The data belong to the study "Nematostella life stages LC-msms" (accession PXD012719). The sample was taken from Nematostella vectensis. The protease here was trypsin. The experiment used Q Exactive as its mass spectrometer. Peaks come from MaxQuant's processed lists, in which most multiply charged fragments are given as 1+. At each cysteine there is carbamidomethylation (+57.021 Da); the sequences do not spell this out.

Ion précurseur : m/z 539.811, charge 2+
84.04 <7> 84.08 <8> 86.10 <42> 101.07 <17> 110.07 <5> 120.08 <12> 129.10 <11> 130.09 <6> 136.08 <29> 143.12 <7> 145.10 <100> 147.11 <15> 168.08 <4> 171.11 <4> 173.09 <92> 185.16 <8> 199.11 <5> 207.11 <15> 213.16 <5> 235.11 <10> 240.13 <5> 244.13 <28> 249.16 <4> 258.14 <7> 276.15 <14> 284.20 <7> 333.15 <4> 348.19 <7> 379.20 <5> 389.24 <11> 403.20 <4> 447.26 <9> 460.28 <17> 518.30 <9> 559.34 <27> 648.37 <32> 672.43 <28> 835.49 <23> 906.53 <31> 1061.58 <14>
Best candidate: TAAYIVAIEK
Certainty: high, 99%
Other possibilities: n/a
Formula: C50H83N11O15
Bonds covered: 8 of 9
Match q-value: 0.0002
Protein's organism: Nematostella vectensis
Interpreted peaks: 147.11 y1, 276.15 y2, 389.24 y3, 460.28 y4, 559.34 y5, 672.43 y6, 835.49 y7, 906.53 y8, 173.09 b2, 244.13 b3, 129.10 y1-H2O, 130.09 y1-NH3, 258.14 y2-H2O, 145.10 a2, 143.12 int(VA-CO), 171.11 int(VA), 185.16 int(IV-CO), 207.11 int(AY-CO), 213.16 int(IV), 235.11 int(AY), 284.20 int(IVA), 348.19 int(AYI), 447.26 int(AYIV), 84.04 E-H2O immonium, 84.08 K-NH3 immonium, 86.10 L/I immonium, 136.08 Y immonium